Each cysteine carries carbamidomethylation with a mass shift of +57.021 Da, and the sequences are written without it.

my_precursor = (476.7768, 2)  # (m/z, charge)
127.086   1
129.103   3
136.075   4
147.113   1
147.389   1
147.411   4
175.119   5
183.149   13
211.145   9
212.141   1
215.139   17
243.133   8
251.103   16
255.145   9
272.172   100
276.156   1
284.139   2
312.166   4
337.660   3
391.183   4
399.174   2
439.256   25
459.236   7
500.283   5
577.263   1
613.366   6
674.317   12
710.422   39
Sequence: IEPLIDPR [0.99]
Elemental formula: C43H73N11O13
Matched intensity: 78%
Backbone bonds with an ion: 5 of 7
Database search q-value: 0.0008
Neutral mass: 951.539 Da
Residues the ladder does not order: I1-E2, I5-D6
Identified fragments: y1 at 175.119, internal PL-CO at 183.149, internal PL at 211.145, a2 at 215.139, b2 at 243.133, y2-NH3 at 255.145, y2 at 272.172, internal PLID at 439.256, y4 at 500.283, y5 at 613.366, y6 at 710.422

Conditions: The study covers Spodoptera frugiperda and Trichoplusia ni. The sample: strain: High Five; material: cells; extract: tryptic peptides, high pH reversed-phase prefractionated; method: MaxQuant Andromeda peak list, HCD FTMS. Protein cleavage by trypsin. These are deconvoluted peaks, so an ion of higher charge, the precursor included, can appear at its 1+ m/z.